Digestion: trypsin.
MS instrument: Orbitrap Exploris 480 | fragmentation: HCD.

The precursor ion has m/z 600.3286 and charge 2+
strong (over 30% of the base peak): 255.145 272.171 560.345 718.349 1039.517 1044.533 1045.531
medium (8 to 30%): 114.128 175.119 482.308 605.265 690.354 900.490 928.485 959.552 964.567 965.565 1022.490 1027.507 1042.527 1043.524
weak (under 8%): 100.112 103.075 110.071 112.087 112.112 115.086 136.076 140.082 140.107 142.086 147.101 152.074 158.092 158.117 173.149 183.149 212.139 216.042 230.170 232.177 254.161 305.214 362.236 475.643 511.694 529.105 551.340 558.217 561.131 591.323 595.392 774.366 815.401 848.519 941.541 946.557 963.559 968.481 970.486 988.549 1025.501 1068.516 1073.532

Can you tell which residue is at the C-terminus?
R, that is, arginine.

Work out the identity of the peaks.
175.119 is y1 +R; 272.171 is y2 +P; 482.308 is y4 +PL; 595.392 is y5 +L; 362.236 is b1 +(+304.21)-G; 605.265 is b2 +Y(+79.97); 718.349 is b3 +L; 815.401 is b4 +P; 928.485 is b5 +L; 158.092 is y1-NH3; 254.161 is y2-H2O; 255.145 is y2-NH3; 690.354 is a3; 900.490 is a5; 551.340 is p-H3PO4 2+; 591.323 is p-H2O 2+; 112.087 is R-NH3 immonium; 136.076 is Y immonium; 216.042 is Y(ph) immonium; 305.214 is cleaved tag

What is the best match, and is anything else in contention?
(+304.21)-GY(+79.97)LPLPR 0.99

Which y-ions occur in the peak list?
y1, y2, y4 and y5.

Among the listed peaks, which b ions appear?
b1, b2, b3, b4 and b5.

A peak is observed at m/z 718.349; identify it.
m/z 718.349 is assigned as b3, that is, the first 3 residues (GYL), charge 1+.